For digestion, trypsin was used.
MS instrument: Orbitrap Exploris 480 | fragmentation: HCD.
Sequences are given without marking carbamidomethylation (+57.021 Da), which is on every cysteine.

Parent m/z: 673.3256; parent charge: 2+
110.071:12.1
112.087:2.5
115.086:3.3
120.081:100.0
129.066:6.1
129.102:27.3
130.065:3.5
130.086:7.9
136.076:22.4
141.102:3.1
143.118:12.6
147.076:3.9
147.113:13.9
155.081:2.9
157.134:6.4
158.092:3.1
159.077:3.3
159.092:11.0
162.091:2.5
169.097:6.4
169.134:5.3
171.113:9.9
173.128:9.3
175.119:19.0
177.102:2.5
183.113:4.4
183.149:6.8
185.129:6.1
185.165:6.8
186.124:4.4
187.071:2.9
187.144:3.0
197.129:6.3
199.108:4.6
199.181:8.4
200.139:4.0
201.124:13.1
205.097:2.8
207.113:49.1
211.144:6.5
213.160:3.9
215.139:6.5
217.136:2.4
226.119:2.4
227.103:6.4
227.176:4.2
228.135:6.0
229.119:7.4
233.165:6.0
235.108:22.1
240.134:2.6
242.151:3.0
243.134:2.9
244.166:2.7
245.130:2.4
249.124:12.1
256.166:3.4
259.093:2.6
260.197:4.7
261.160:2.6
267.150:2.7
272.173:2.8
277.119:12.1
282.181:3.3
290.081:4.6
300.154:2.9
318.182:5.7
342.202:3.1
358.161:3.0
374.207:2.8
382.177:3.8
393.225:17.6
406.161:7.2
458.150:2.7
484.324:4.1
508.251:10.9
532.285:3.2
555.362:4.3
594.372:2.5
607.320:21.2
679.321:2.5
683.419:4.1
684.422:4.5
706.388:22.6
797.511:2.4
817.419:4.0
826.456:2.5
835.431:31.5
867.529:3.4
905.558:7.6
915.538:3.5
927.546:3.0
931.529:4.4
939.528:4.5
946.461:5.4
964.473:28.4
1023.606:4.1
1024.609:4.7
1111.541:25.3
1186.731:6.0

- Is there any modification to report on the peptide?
  None to report.

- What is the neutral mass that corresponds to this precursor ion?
  Taking the proton mass 1.00728 off the m/z and then multiplying by 2 gives 1344.637 Da.

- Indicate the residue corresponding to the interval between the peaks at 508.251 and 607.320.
  A difference of 99.069 is observed; it matches valine (V), residue mass 99.068.

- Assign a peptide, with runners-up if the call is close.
  SFFEEVVDFAR (99%)

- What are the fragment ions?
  {"175.119": "y1 +R", "393.225": "y3 +FA", "508.251": "y4 +D", "607.320": "y5 +V", "706.388": "y6 +V", "835.431": "y7 +E", "964.473": "y8 +E", "1111.541": "y9 +F", "235.108": "b2 +SF", "382.177": "b3 +F", "158.092": "y1-NH3", "817.419": "y7-H2O", "946.461": "y8-H2O", "207.113": "a2", "201.124": "int(EV-CO)", "229.119": "int(EV)", "249.124": "int(FE-CO)", "259.093": "int(EE)", "277.119": "int(FE)", "358.161": "int(EEV)", "406.161": "int(FEE)", "112.087": "imm. R-NH3", "120.081": "imm. F"}

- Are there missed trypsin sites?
  Zero missed sites.

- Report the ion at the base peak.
  The annotation at m/z 120.081 is imm. F, which stands for the immonium ion of phenylalanine.

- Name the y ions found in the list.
  y1, y3, y4, y5, y6, y7, y8 and y9.

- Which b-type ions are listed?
  b2 and b3.